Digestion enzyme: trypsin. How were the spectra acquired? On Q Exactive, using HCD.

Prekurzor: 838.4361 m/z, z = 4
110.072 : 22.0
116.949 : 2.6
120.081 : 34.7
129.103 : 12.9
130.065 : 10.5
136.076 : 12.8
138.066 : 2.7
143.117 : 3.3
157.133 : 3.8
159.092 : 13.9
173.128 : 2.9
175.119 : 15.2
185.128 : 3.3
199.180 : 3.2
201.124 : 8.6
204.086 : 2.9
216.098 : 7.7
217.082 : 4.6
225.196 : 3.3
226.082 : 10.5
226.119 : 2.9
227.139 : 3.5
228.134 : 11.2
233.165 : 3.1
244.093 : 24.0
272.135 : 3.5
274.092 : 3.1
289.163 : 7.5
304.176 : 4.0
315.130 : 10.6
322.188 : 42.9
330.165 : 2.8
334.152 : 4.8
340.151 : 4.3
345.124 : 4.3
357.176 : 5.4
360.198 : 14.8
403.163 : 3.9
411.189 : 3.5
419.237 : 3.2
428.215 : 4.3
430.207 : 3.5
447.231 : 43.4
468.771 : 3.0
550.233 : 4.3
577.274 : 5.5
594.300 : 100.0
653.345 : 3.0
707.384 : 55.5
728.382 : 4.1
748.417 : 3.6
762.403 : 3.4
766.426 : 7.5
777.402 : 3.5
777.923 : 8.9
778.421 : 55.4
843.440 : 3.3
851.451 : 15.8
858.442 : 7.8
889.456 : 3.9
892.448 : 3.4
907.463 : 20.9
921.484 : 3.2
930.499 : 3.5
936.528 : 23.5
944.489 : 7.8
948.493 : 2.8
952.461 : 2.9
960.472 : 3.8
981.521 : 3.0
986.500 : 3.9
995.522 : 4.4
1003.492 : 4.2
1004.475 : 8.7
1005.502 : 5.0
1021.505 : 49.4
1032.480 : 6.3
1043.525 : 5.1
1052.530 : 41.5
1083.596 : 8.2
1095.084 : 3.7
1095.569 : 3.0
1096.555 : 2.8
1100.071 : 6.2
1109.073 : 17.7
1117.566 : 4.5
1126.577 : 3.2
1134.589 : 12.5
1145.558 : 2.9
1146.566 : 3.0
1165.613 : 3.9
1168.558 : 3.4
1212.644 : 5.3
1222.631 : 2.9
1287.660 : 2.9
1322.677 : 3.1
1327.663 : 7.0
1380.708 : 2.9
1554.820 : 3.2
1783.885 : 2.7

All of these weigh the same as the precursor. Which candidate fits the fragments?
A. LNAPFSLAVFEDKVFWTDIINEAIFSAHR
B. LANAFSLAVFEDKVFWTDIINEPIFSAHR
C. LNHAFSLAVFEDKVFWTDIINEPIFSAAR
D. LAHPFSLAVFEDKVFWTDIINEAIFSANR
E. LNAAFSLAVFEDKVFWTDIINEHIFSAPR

D. Counting the matched b and y ions gives 3 for A, 2 for B, 3 for C, 33 for D and 4 for E.

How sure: secure
Fragment matches: 594.300: y5+ | 707.384: y6+ | 778.421: y7+ | 1021.505: y9+ | 447.231: y4+ | 322.188: b3+ | 1052.530: b18++ | 120.081: immonium F | 244.093: internal-NE | 936.528: b9+ | 110.072: immonium H | 907.463: y8+ | 1109.073: b19++ | 851.451: b15++ | 175.119: y1+ | 360.198: y3+ | 159.092: immonium W | 1134.589: y10+ | 228.134: internal-IN | 315.130: internal-NEA | 226.082: internal-NE-H2O | 777.923: b14++ | 1004.475: y9-NH3+ | 201.124: internal-SL | 1083.596: b10+ | 944.489: b16++ | 858.442: b22+++ | 216.098: internal-NE-CO | 766.426: b7+ | 289.163: y2+ | 1327.663: b12+ | 1100.071: b19-H2O++ | 577.274: y5-NH3+ | 357.176: internal-INE | 1212.644: b11+ | 1043.525: b18-H2O++ | 334.152: internal-FW | 217.082: internal-TD | 1117.566: y10-NH3+ | 428.215: internal-INEA | 550.233: internal-FWTD | 1003.492: y9-H2O+ | 728.382: b13++ | 304.176: b3-H2O+ | 986.500: b17-NH3++ | 889.456: y8-H2O+ | 403.163: internal-WTD | 1165.613: b20++ | 157.133: a2+ | 748.417: b7-H2O+ | 777.402: b20+++ | 272.135: y2-NH3+ | 430.207: y4-NH3+ | 185.128: b2+ | 1554.820: b14+ | 419.237: b4+ | 1322.677: b23++ | 653.345: b6+ | 468.771: b9++ | 1222.631: b21++ | 173.128: internal-SL-CO | 330.165: internal-TDI | 948.493: y16++